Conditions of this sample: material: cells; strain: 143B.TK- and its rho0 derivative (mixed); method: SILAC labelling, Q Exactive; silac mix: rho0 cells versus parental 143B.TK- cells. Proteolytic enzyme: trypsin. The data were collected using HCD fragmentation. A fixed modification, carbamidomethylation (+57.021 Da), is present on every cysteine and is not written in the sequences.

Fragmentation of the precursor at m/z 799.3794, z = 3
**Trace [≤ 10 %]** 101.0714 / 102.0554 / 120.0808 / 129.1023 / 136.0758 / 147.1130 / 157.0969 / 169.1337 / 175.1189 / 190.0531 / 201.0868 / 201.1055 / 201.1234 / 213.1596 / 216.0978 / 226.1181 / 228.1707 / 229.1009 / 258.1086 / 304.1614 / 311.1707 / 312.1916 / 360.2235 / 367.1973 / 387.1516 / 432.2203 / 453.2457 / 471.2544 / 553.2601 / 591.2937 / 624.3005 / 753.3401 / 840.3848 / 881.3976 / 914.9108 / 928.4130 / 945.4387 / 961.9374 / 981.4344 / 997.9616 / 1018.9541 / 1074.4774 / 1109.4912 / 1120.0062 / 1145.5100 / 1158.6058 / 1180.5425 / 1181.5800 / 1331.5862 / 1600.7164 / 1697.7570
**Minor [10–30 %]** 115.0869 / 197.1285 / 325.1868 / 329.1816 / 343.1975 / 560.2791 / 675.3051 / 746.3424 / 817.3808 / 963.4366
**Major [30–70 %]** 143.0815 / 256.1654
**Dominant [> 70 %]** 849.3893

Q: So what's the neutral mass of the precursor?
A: (m/z − 1.00728) × 3 = 2395.116 Da.

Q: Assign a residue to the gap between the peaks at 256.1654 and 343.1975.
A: Gap 87.0321: serine (S), residue mass 87.0320.

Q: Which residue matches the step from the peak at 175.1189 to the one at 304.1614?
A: The spacing of 129.0425 matches glutamate (E), whose residue mass is 129.0426.

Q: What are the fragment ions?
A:
ion	m/z
immonium Q	101.0714
immonium E	102.0554
a1	115.0869
b1	143.0815
y1	175.1189
internal-EA	201.0868
internal-PM-CO	201.1055
internal-LS	201.1234
internal-SQ	216.0978
internal-QP	226.1181
a2	228.1707
internal-PM	229.1009
b2	256.1654
internal-EQ	258.1086
y2	304.1614
internal-LSQ-H2O	311.1707
b3-H2O	325.1868
internal-LSQ	329.1816
b3	343.1975
internal-PPTA	367.1973
internal-GEAE	387.1516
y3	432.2203
b4-H2O	453.2457
b4	471.2544
internal-PPTAGE	553.2601
y4	560.2791
y5	675.3051
y6	746.3424
y7	817.3808
y16-H2O 2+	840.3848
y16 2+	849.3893
y17 2+	914.9108
y8-NH3	928.4130
y8	945.4387
y18 2+	963.4366
y19-NH3 2+	1018.9541
y9	1074.4774
y10	1145.5100
y12	1331.5862
y15	1600.7164
y16	1697.7570

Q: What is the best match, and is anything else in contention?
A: [Carbamyl]-VLSQPMPPTAGEAEQAADQQER
Certainty: 99%